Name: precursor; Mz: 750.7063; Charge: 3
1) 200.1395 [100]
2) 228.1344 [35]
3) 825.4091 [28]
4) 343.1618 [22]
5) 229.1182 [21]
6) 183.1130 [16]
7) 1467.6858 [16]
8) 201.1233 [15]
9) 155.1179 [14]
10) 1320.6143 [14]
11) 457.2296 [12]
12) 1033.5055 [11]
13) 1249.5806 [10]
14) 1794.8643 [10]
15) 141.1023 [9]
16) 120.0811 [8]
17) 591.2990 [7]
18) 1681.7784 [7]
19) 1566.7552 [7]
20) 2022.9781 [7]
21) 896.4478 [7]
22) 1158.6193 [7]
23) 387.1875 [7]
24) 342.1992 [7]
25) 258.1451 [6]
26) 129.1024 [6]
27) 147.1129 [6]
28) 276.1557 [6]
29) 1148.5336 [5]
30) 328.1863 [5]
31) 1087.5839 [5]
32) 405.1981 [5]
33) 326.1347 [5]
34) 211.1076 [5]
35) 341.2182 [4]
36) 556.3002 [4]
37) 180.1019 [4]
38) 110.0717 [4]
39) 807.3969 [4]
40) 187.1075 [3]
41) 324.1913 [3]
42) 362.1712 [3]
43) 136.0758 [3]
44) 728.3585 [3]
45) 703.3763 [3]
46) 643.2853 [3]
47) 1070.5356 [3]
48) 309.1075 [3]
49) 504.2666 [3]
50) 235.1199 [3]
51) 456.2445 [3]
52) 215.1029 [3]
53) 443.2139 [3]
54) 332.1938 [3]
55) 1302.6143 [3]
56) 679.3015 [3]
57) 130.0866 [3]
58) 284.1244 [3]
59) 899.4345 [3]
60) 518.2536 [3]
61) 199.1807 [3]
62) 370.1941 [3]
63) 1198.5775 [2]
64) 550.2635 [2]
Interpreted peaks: {"147.1129": "y(1) +K", "276.1557": "y(2) +E", "405.1981": "y(3) +E", "504.2666": "y(4) +V", "591.2990": "y(5) +S", "728.3585": "y(6) +H", "825.4091": "y(7) +P", "896.4478": "y(8) +A", "1033.5055": "y(9) +H", "1148.5336": "y(10) +D", "1249.5806": "y(11) +T", "1320.6143": "y(12) +A", "1467.6858": "y(13) +F", "1566.7552": "y(14) +V", "1681.7784": "y(15) +D", "1794.8643": "y(16) +I", "2022.9781": "y(18) +DI", "228.1344": "b(2) +NI", "343.1618": "b(3) +D", "456.2445": "b(4) +I", "129.1024": "y(1)-H2O", "130.0866": "y(1)-NH3", "258.1451": "y(2)-H2O", "387.1875": "y(3)-H2O", "807.3969": "y(7)-H2O", "1302.6143": "y(12)-H2O", "211.1076": "b(2)-NH3", "326.1347": "b(3)-NH3", "200.1395": "a(2)", "187.1075": "internal SV", "201.1233": "internal ID-CO", "215.1029": "internal DV", "229.1182": "internal ID", "235.1199": "internal PH", "328.1863": "internal IDV", "362.1712": "internal DVF", "443.2139": "internal HAPH", "457.2296": "internal DIID", "550.2635": "internal PHSVE", "679.3015": "internal PHSVEE", "110.0717": "immonium H", "120.0811": "immonium F"}
Rank 1: NIDIIDVFATDHAPHSVEEK (confident)
Modified residues: none; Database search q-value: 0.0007; Precursor neutral mass: 2249.097 Da; Residues the ladder does not order: N1-I2

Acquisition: Species in the dataset: Spodoptera frugiperda and Trichoplusia ni. Experimental condition: strain: Sf21; material: cells; extract: tryptic peptides, high pH reversed-phase prefractionated; method: MaxQuant Andromeda peak list, HCD FTMS. Proteins were proteolysed with trypsin. The peak lists were processed by MaxQuant, which moves fragments of known charge to their 1+ m/z.